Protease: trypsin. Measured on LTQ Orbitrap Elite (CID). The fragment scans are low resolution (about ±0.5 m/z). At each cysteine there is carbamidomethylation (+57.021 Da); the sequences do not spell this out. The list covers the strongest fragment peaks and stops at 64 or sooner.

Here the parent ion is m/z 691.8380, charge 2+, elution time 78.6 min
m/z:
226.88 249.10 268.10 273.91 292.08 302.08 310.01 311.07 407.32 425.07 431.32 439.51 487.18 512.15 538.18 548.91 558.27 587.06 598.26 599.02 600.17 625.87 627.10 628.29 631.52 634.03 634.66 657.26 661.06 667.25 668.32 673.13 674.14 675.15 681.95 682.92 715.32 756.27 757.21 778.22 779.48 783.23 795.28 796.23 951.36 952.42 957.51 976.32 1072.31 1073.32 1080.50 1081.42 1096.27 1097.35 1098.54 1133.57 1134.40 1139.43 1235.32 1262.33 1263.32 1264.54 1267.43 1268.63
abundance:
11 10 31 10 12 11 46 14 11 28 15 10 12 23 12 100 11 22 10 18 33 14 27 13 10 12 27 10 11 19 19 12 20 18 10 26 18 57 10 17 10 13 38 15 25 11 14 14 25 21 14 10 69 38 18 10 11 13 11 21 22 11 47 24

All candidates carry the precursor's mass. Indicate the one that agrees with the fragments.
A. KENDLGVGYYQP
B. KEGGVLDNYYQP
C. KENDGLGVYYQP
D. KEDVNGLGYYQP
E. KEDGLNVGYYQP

A, i.e. KENDLGVGYYQP. Per candidate, the matched b and y ions number 11 for A, 5 for B, 7 for C, 7 for D and 8 for E.

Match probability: 99%
Peak identities:
ion	m/z
y5	627.10
y7	783.23
b4	487.18
b5	600.17
b6	657.26
b7	756.27
b9	976.32
b10	1139.43
b11	1267.43
b8-H2O	795.28
y3 or b8++	407.32
precursor-H2O++	682.92
y5 13C	628.29
b7 13C	757.21
b11 13C	1268.63